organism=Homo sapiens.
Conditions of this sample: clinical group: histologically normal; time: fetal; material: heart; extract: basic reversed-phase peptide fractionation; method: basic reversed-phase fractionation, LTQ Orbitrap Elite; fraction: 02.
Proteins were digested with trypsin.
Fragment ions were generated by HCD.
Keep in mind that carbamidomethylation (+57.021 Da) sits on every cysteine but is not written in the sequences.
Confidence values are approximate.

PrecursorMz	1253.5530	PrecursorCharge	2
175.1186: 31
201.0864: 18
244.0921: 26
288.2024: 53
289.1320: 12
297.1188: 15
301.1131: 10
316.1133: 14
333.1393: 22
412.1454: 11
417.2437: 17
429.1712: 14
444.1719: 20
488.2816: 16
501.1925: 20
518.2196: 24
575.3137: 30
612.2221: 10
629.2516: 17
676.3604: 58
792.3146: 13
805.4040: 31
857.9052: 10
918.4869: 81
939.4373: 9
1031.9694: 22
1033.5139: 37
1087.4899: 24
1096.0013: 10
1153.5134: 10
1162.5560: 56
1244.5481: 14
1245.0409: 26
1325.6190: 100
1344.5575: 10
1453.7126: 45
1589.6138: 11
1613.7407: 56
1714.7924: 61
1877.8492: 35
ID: AEDQGQYTCKYEDLETSAELR (very strong)
PTMs: only the fixed ones
Mass error: -2.0 ppm
Share of listed intensity explained: 92%
Source protein: Titin (TTN, Q8WZ42)
Observed mass: 2505.091 Da
Fragment assignments:
- y1, 175.1186
- y2, 288.2024
- y3, 417.2437
- y4, 488.2816
- y5, 575.3137
- y6, 676.3604
- y7, 805.4040
- y8, 918.4869
- y9, 1033.5139
- y10, 1162.5560
- y11, 1325.6190
- y12, 1453.7126
- y13, 1613.7407
- y14, 1714.7924
- y14^2, 857.9052
- y15, 1877.8492
- y15^2, 939.4373
- y17^2, 1031.9694
- y18^2, 1096.0013
- y19^2, 1153.5134
- b2, 201.0864
- b3, 316.1133
- b4, 444.1719
- b5, 501.1925
- b6, 629.2516
- b7, 792.3146
- b11, 1344.5575
- y18-NH3^2, 1087.4899
- b6-NH3, 612.2221
- precursor-H2O^2, 1244.5481
- precursor-NH3^2, 1245.0409
- int. DQ, 244.0921
- int. CK, 289.1320
- int. DQG, 301.1131
- int. DQGQ, 429.1712